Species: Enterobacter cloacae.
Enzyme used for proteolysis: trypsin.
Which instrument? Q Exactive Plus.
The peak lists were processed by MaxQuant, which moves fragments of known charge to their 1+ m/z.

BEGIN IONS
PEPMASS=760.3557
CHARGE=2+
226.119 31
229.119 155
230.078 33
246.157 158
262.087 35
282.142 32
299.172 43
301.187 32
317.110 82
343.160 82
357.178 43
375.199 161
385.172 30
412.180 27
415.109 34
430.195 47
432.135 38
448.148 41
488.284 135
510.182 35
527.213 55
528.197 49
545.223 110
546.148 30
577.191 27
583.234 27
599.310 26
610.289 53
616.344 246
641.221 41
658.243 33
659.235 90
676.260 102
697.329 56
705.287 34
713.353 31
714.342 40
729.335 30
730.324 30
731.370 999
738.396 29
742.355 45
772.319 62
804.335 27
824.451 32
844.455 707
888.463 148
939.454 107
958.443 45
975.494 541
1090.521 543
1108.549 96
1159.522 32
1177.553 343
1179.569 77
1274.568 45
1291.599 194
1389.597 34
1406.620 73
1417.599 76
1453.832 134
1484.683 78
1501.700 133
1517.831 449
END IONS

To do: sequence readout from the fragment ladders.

In neutral form, the 2+ precursor at m/z 760.3557 has a mass of 1518.697 Da.

y fragments, read from the C-terminus, starting with one water and one proton (19.018):
y2 246.157: +227.139 = perhaps A + R, or L/I + N, or Q + V (order unknown)
y3 375.199: +129.042 = E
y4 488.284: +113.085 = L/I
y5 616.344: +128.060 = Q
y6 731.370: +115.026 = D
y7 844.455: +113.085 = L/I
y8 975.494: +131.039 = M
y9 1090.521: +115.027 = D
y10 1177.553: +87.032 = S
y11 1291.599: +114.046 = N
y12 1406.620: +115.021 = D
The gap from the last y ion to the whole peptide (MH+) is 113.08, which corresponds to L/I

b series, N-terminal end first, starting from the mass of a proton (1.007):
b2 229.119: +228.112 = perhaps D + L/I, or E + V, or M + P (order unknown)
b3 343.160: +114.041 = N
b4 430.195: +87.035 = S
b5 545.223: +115.028 = D
b6 676.260: +131.037 = M
b? 1274.568: +598.308 = an open gap
Remaining mass between the last b ion and MH+ - H2O: 227.13 = perhaps A + R, or L/I + N, or Q + V (order unknown)

Partial sequence: LDNSDMLDQLE<227.139>. L stands for leucine or isoleucine, which have the same mass.

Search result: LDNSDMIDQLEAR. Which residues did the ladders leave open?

The gap of 227.139 is AR, calculated 227.138.
Peptide mass: 1518.698 Da (calculated).

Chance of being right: 0.99
Peak identities: b2 = 229.119 | DN internal = 230.078 | y2 = 246.157 | DNS internal = 317.110 | b3 = 343.160 | IDQ internal = 357.178 | y3 = 375.199 | b4-H2O = 412.180 | b4 = 430.195 | DNSD internal = 432.135 | NSDM internal = 448.148 | y4 = 488.284 | b5-H2O = 527.213 | b5-NH3 = 528.197 | b5 = 545.223 | y5 = 616.344 | b6-NH3 = 659.235 | b6 = 676.260 | y6-H2O = 713.353 | y6-NH3 = 714.342 | y6 = 731.370 | b7-NH3 = 772.319 | y7 = 844.455 | y8 = 975.494 | y9 = 1090.521 | y10 = 1177.553 | b11 = 1274.568 | y11 = 1291.599 | y12-NH3 = 1389.597 | y12 = 1406.620